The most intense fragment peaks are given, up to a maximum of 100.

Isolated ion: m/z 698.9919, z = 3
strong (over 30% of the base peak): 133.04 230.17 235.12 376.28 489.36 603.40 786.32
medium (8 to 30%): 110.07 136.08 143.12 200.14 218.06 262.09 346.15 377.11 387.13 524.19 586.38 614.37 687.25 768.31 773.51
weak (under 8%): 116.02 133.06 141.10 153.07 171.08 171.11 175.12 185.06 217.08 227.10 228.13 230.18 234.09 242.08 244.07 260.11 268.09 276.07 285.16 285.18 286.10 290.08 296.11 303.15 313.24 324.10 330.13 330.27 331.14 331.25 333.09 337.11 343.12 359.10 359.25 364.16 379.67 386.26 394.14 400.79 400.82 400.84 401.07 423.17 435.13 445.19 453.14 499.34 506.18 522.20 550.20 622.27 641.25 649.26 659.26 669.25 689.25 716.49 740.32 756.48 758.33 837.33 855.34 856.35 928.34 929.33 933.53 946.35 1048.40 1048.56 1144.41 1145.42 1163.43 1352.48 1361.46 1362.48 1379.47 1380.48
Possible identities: {"HPEC[Carbamidomethyl]YVC[Carbamidomethyl]TDC[Carbamidomethyl]GINLK[TMT6plex]": "99%"}
Calculated monoisotopic mass: 2093.9536 Da
Precursor error: +0.1 ppm
Explained intensity: 81%
Precursor neutral mass: 2093.954 Da
Order taken from the database: H1-P2
Fragment matches: 110.07 (imm H), 133.04 (imm C(cam)), 136.08 (imm Y), 143.12 (int GI-CO), 171.11 (int GI), 200.14 (int IN-CO), 217.08 (int TD), 218.06 (int C[Carbamidomethyl]G), 227.10 (int PE), 228.13 (int IN), 230.17 (tag ion), 234.09 (int C[Carbamidomethyl]T-CO), 235.12 (b2), 244.07 (int C[Carbamidomethyl]T-H2O), 260.11 (int VC[Carbamidomethyl]), 262.09 (int C[Carbamidomethyl]T), 276.07 (int DC[Carbamidomethyl]), 285.16 (int GIN), 290.08 (int EC[Carbamidomethyl]), 296.11 (int C[Carbamidomethyl]Y-CO), 324.10 (int C[Carbamidomethyl]Y), 331.14 (int C[Carbamidomethyl]GI), 333.09 (int DC[Carbamidomethyl]G), 346.15 (b3-H2O), 359.10 (int C[Carbamidomethyl]TD-H2O), 359.25 (y1-NH3), 364.16 (b3), 376.28 (y1), 377.11 (int C[Carbamidomethyl]TD), 387.13 (int PEC[Carbamidomethyl]), 423.17 (int C[Carbamidomethyl]YV), 435.13 (int EC[Carbamidomethyl]Y-H2O), 445.19 (int C[Carbamidomethyl]GIN), 453.14 (int EC[Carbamidomethyl]Y), 489.36 (y2), 506.18 (b4-H2O), 524.19 (b4), 550.20 (int PEC[Carbamidomethyl]Y), 586.38 (y3-NH3), 603.40 (y3), 649.26 (int PEC[Carbamidomethyl]YV), 659.26 (a5), 669.25 (b5-H2O), 687.25 (b5), 716.49 (y4), 756.48 (y5-NH3), 758.33 (a6), 768.31 (b6-H2O), 773.51 (y5), 786.32 (b6), 928.34 (b7-H2O), 933.53 (y6), 946.35 (b7), 1048.56 (y7), 1144.41 (b9-H2O), 1361.46 (b11-H2O), 1379.47 (b11)

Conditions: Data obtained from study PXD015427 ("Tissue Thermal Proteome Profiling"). Material from Rattus norvegicus was analysed. Digested with trypsin. Spectra from Q Exactive, fragmentation method HCD.